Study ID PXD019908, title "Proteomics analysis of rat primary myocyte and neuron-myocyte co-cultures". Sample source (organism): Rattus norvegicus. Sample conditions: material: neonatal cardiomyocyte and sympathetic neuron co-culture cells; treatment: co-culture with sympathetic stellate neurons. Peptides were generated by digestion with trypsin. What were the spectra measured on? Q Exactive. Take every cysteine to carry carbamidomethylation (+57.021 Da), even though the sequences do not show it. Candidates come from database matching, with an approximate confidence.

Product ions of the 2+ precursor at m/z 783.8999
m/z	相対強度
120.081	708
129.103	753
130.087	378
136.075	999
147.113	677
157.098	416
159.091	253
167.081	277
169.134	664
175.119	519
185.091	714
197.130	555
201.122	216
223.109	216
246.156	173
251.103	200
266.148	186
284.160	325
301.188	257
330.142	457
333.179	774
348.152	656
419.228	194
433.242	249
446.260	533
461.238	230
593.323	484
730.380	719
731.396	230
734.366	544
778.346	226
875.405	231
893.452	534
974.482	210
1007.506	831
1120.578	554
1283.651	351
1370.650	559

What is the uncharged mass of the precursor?
That works out to 1565.785 Da: (m/z − 1.00728) × 2.

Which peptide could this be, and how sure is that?
VPSYLNYHFLGEK
ID confidence: confident, 99%

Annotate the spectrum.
{"120.081": "Imm-F", "129.103": "y1-H2O", "130.087": "y1-NH3", "136.075": "Imm-Y", "147.113": "y1", "157.098": "int. PS-CO", "167.081": "int. PS-H2O", "169.134": "a2", "185.091": "int. PS", "197.130": "b2", "223.109": "int. SY-CO", "251.103": "int. SY", "266.148": "b3-H2O", "284.160": "b3", "330.142": "int. PSY-H2O", "333.179": "y3", "348.152": "int. PSY", "446.260": "y4", "461.238": "int. PSYL", "593.323": "y5", "730.380": "y6", "734.366": "y12++", "893.452": "y7", "974.482": "b8", "1007.506": "y8", "1120.578": "y9", "1283.651": "y10", "1370.650": "y11"}